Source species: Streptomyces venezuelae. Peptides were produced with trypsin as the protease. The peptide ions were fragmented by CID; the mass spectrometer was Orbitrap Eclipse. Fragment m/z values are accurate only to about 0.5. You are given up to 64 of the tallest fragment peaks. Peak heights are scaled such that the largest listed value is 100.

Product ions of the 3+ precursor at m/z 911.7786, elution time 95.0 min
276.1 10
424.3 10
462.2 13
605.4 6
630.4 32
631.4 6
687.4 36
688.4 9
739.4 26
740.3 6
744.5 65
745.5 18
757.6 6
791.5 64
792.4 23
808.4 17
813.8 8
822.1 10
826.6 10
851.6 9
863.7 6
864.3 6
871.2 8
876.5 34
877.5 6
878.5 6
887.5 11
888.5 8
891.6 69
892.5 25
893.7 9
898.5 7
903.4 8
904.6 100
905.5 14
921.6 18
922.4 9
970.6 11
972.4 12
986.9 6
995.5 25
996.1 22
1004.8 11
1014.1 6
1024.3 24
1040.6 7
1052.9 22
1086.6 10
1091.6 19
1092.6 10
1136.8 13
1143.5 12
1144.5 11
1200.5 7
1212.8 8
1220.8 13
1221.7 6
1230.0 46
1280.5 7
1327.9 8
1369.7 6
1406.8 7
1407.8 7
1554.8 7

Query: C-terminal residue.
R, that is, arginine.

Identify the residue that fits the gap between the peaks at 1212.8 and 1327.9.
Measured gap 115.1 versus residue mass 115.0: a match to aspartate (D).

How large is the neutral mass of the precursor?
In daltons, 2732.314, from (m/z − 1.00728) × 3.

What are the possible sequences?
(tmtpro)-GENGELPPNDWESIFGGPAWTR
Match probability: 99%

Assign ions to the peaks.
276.1  y2
462.2  y3
630.4  y5
687.4  y6
744.5  y7
891.6  y8
1004.8  y9
1091.6  y10
1406.8  y12
972.4  y17^2
605.4  b3
791.5  b5
904.6  b6
1212.8  b9
1327.9  b10
757.6  b11^2
822.1  b12^2
995.5  b15^2
1024.3  b16^2
1052.9  b17^2
1136.8  b19^2
1230.0  b20^2
1280.5  b21^2
887.5  b6-17
876.5  a6
1220.8  b20-18^2 or y11
631.4  y5 M+1
688.4  y6 M+1
745.5  y7 M+1
792.4  b5 M+1
888.5  b6-17 M+1
892.5  y8 M+1
905.5  b6 M+1
1092.6  y10 M+1
1407.8  y12 M+1

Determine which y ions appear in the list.
y2, y3, y5, y6, y7, y8, y9, y10, y12 and y17.

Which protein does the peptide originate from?
Alpha-glucosidase (DEJ50_23935, A0A5P2D8M4), residues 148 to 169.

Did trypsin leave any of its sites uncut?
None were missed.